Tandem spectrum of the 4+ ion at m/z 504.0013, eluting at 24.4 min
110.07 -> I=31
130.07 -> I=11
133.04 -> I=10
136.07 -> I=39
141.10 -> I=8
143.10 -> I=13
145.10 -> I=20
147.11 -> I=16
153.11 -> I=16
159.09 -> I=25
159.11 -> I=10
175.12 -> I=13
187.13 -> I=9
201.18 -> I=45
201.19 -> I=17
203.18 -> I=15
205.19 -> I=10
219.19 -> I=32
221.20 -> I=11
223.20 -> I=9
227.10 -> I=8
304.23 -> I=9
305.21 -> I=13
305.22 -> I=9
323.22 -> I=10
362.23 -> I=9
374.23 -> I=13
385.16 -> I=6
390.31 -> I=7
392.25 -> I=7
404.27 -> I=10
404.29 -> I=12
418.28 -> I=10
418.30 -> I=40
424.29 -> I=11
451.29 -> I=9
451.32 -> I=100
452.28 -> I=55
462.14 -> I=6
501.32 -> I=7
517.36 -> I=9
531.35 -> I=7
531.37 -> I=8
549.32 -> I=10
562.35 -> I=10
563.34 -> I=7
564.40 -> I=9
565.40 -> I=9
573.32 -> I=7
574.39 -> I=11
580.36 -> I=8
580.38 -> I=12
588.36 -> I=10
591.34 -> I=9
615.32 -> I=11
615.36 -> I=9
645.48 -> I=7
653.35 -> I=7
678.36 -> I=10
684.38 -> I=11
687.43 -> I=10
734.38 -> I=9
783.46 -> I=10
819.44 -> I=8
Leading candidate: (itraq8)-FYC(cam)WDTAGQEK(itraq8)
Estimated confidence: probable, 90%
Modified residues: an iTRAQ 8-plex tag on the N-terminus, carbamidomethylation on C3 and an iTRAQ 8-plex tag on K11
Chemical formula: C77[13C]14H133N21[15N]2O26S
Mass error: -8.0 ppm
Share of listed intensity explained: 31%
Bonds covered: 4 of 10
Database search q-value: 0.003
Neutral mass: 2011.976 Da
Order taken from the database: C3-Q9
Ions assigned:
mz,ion
451.32,y_1
580.36,y_2
452.28,b_1
615.36,b_2
562.35,y_2-H2O
563.34,y_2-NH3
819.44,y_5-NH3
424.29,a_1
462.14,internal C(cam)WD
133.04,immonium C(cam)
136.07,immonium Y
159.09,immonium W

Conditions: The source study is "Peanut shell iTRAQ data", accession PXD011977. organism=Arachis hypogaea. Sample details: run type: fraction series; material: shell; extract: high-pH reversed-phase peptide fraction; itraq channels: mixed treatment conditions. Protein cleavage by trypsin. Analysis was carried out on TripleTOF 5600.